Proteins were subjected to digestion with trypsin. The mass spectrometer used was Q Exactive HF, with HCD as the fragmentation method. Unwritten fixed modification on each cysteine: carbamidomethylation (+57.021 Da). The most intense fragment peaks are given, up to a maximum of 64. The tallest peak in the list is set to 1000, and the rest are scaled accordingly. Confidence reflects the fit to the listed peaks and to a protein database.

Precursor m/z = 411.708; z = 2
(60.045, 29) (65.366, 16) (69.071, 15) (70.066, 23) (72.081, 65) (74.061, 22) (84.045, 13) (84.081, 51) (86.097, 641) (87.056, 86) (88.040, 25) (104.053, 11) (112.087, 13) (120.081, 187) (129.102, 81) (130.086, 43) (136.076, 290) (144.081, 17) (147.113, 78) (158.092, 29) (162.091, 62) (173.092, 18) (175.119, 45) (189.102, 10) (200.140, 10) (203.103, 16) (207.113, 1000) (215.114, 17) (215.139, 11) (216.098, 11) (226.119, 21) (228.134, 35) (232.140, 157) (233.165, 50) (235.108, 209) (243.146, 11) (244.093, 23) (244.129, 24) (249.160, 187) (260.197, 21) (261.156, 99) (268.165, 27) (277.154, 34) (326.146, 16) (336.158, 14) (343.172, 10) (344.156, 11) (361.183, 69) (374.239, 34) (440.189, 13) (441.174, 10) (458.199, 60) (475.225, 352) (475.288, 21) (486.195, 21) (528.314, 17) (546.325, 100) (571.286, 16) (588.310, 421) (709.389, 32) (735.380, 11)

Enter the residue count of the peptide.
Peptide length = 7 residues.

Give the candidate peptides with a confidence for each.
SFINEGR
Reliability: 99%

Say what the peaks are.
| m/z | ion |
|---|---|
| 60.045 | a1 |
| 84.045 | immonium E-H2O |
| 86.097 | immonium L/I |
| 87.056 | immonium N |
| 112.087 | immonium R-NH3 |
| 120.081 | immonium F |
| 158.092 | y1-NH3 |
| 175.119 | y1 |
| 200.140 | internal-IN-CO |
| 207.113 | a2 |
| 215.114 | y2-NH3 |
| 216.098 | internal-NE-CO |
| 228.134 | internal-IN |
| 232.140 | y2 |
| 235.108 | b2 |
| 244.093 | internal-NE |
| 343.172 | y3-H2O |
| 344.156 | y3-NH3 |
| 361.183 | y3 |
| 458.199 | y4-NH3 |
| 475.225 | y4 |
| 571.286 | y5-NH3 |
| 588.310 | y5 |
| 735.380 | y6 |

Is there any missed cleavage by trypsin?
No missed sites.